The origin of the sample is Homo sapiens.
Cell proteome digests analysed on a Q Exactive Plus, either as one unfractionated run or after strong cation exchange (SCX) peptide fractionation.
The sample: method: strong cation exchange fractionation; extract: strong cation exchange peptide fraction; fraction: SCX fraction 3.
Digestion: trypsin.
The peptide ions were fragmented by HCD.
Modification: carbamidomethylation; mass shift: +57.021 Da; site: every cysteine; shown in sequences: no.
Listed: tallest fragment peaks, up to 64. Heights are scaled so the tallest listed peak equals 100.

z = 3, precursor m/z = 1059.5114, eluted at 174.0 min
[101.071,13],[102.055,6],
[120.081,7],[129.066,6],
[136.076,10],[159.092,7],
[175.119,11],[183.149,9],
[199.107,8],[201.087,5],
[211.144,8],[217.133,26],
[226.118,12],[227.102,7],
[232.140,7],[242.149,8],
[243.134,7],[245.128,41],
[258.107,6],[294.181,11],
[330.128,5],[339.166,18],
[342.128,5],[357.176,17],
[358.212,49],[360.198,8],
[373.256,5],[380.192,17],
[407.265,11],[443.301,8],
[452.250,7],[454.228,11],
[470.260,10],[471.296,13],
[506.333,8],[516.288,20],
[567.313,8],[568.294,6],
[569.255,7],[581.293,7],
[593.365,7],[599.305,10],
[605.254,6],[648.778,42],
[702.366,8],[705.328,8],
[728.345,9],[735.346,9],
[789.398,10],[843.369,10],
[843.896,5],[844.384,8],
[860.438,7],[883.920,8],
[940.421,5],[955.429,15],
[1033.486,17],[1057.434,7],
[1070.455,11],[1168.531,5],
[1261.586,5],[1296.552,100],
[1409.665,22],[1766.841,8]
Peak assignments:
m/z 175.119: y1 +R
m/z 373.256: y3 +VV
m/z 735.346: y6 +SCD
m/z 955.429: y8 +GY
m/z 1070.455: y9 +D
m/z 1296.552: y11 +PE
m/z 648.778: y11²⁺
m/z 705.328: y12²⁺ +L
m/z 1766.841: y15 +PFL
m/z 883.920: y15²⁺
m/z 357.176: b3 +EVQ
m/z 470.260: b4 +L
m/z 599.305: b5 +E
m/z 728.345: b6 +E
m/z 843.369: b7 +D
m/z 940.421: b8 +P
m/z 1168.531: b10 +DL
m/z 1409.665: b12 +QL
m/z 339.166: b3-H2O
m/z 452.250: b4-H2O
m/z 581.293: b5-H2O
m/z 102.055: a1
m/z 183.149: internal LP-CO
m/z 199.107: internal PE-CO
m/z 211.144: internal LP
m/z 217.133: internal PF-CO
m/z 227.102: internal PE
m/z 242.149: internal QL
m/z 243.134: internal LE
m/z 245.128: internal PF
m/z 342.128: internal EDP
m/z 358.212: internal LPF
m/z 454.228: internal PDLQ
m/z 471.296: internal LPFL
m/z 567.313: internal PDLQL
m/z 101.071: imm. Q
m/z 120.081: imm. F
m/z 136.076: imm. Y
Match: EVQLEEDPDLQLPFLLPEDGYSCDVVR picked at isotope +1 (prob. 90%)
PTMs: only the fixed ones
Intensity explained: 72%
Protein match: Afadin (AFDN, P55196)
Taxon: Homo sapiens
Order taken from the database: E1-Q3, D9-L10, Q11-L12, P13-L15, P17-E18, G20-Y21, S22-D24